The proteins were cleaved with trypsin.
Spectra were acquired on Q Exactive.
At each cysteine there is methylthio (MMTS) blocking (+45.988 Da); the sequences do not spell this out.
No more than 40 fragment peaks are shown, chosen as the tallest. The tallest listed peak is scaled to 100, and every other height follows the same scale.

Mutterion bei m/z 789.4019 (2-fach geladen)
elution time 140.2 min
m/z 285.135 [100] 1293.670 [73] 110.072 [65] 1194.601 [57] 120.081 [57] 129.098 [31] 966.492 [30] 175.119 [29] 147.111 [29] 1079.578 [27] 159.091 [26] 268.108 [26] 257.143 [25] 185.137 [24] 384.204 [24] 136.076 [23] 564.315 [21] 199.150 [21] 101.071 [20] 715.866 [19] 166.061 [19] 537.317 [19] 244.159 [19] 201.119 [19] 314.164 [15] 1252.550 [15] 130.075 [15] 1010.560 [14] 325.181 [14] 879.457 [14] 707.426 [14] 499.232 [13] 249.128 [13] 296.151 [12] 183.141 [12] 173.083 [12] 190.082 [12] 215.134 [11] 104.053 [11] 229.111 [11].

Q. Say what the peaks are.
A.
| m/z | ion |
|---|---|
| 175.119 | y(1) +R |
| 564.315 | y(4) +FIE |
| 879.457 | y(7) +LSD |
| 966.492 | y(8) +S |
| 1079.578 | y(9) +L |
| 1194.601 | y(10) +D |
| 1293.670 | y(11) +V |
| 715.866 | y(12)^2 +H |
| 285.135 | b(2) +FH |
| 384.204 | b(3) +V |
| 499.232 | b(4) +D |
| 257.143 | a(2) |
| 110.072 | imm. H |
| 120.081 | imm. F |

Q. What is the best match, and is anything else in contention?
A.
1) FHVDLSLSDFIER [0.99]

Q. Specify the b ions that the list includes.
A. b2, b3 and b4.

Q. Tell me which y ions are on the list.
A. y1, y4, y7, y8, y9, y10, y11 and y12.

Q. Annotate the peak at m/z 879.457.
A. The annotation at m/z 879.457 is y(7), which stands for the last 7 residues (LSDFIER), charge 1+.

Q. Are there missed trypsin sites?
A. Zero missed sites.